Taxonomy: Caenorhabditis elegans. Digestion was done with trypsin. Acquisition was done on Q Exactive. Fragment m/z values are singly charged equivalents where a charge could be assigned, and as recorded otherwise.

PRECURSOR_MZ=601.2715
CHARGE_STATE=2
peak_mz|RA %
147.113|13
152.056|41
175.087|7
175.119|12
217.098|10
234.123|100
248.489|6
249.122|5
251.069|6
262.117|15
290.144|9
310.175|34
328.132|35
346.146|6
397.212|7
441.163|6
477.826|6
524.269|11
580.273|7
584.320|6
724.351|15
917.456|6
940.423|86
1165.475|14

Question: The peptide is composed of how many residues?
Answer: 10 residues.

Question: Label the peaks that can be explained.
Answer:
147.113	y1
234.123	a2
249.122	internal FT
262.117	b2
310.175	y2
524.269	y4
724.351	y6
940.423	y8

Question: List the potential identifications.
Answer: NFTDAEDVYK
Confidence in the match: near certain

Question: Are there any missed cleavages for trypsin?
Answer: No, none.

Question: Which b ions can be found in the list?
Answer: b2.

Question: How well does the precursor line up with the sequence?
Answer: Using the theoretical m/z of 601.2722, one obtains an error of -1.2 ppm.

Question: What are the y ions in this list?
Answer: y1, y2, y4, y6 and y8.